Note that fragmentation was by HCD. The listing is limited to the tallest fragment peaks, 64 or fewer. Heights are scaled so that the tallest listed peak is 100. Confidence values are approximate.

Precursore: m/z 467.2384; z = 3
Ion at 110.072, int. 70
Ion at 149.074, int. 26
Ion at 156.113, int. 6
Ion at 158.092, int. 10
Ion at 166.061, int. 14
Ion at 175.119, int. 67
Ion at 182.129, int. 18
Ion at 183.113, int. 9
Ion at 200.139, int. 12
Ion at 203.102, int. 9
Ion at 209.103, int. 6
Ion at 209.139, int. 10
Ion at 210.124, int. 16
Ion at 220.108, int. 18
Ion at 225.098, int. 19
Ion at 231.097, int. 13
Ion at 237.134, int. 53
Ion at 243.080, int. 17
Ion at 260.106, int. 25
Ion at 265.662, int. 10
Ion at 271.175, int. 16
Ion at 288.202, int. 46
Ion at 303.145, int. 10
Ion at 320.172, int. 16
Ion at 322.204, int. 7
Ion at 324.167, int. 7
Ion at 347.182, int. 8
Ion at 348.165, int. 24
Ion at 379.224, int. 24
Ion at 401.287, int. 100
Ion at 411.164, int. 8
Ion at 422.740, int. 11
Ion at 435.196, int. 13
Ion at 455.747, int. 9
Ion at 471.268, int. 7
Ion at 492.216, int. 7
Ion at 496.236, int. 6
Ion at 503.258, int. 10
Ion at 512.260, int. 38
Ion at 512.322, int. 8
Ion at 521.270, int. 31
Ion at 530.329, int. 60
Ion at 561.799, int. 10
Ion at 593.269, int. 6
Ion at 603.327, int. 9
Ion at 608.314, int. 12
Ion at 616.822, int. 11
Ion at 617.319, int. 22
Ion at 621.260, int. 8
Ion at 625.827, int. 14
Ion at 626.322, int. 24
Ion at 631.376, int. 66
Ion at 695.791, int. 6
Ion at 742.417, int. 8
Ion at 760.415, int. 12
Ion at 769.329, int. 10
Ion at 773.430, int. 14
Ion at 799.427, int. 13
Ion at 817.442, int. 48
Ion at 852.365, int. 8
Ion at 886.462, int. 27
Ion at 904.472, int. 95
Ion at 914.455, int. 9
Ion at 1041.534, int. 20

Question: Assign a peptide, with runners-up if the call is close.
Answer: MQVHSGETEILR [99%]

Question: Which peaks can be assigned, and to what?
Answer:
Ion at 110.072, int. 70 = imm. H
Ion at 149.074, int. 26 = unassigned
Ion at 156.113, int. 6 = unassigned
Ion at 158.092, int. 10 = y1-NH3
Ion at 166.061, int. 14 = unassigned
Ion at 175.119, int. 67 = y1
Ion at 182.129, int. 18 = unassigned
Ion at 183.113, int. 9 = unassigned
Ion at 200.139, int. 12 = unassigned
Ion at 203.102, int. 9 = internal ET-CO
Ion at 209.103, int. 6 = unassigned
Ion at 209.139, int. 10 = internal VH-CO
Ion at 210.124, int. 16 = unassigned
Ion at 220.108, int. 18 = unassigned
Ion at 225.098, int. 19 = internal HS
Ion at 231.097, int. 13 = internal ET
Ion at 237.134, int. 53 = internal VH
Ion at 243.080, int. 17 = b2-NH3
Ion at 260.106, int. 25 = b2
Ion at 265.662, int. 10 = unassigned
Ion at 271.175, int. 16 = y2-NH3
Ion at 288.202, int. 46 = y2
Ion at 303.145, int. 10 = unassigned
Ion at 320.172, int. 16 = unassigned
Ion at 322.204, int. 7 = unassigned
Ion at 324.167, int. 7 = internal VHS
Ion at 347.182, int. 8 = unassigned
Ion at 348.165, int. 24 = unassigned
Ion at 379.224, int. 24 = unassigned
Ion at 401.287, int. 100 = y3
Ion at 411.164, int. 8 = internal HSGE
Ion at 422.740, int. 11 = unassigned
Ion at 435.196, int. 13 = unassigned
Ion at 455.747, int. 9 = unassigned
Ion at 471.268, int. 7 = unassigned
Ion at 492.216, int. 7 = unassigned
Ion at 496.236, int. 6 = b4
Ion at 503.258, int. 10 = unassigned
Ion at 512.260, int. 38 = y9-H2O²⁺
Ion at 512.322, int. 8 = y4-H2O
Ion at 521.270, int. 31 = y9²⁺
Ion at 530.329, int. 60 = y4
Ion at 561.799, int. 10 = y10-H2O²⁺
Ion at 593.269, int. 6 = unassigned
Ion at 603.327, int. 9 = unassigned
Ion at 608.314, int. 12 = unassigned
Ion at 616.822, int. 11 = unassigned
Ion at 617.319, int. 22 = unassigned
Ion at 621.260, int. 8 = unassigned
Ion at 625.827, int. 14 = y11-H2O²⁺
Ion at 626.322, int. 24 = y11-NH3²⁺
Ion at 631.376, int. 66 = y5
Ion at 695.791, int. 6 = unassigned
Ion at 742.417, int. 8 = unassigned
Ion at 760.415, int. 12 = y6
Ion at 769.329, int. 10 = b7
Ion at 773.430, int. 14 = unassigned
Ion at 799.427, int. 13 = y7-H2O
Ion at 817.442, int. 48 = y7
Ion at 852.365, int. 8 = b8-H2O
Ion at 886.462, int. 27 = y8-H2O
Ion at 904.472, int. 95 = y8
Ion at 914.455, int. 9 = unassigned
Ion at 1041.534, int. 20 = y9

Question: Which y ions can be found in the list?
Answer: y1, y2, y3, y4, y5, y6, y7, y8 and y9.

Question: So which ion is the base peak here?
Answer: The identity of the m/z 401.287 peak is y3: the last 3 residues (ILR), charge 1+.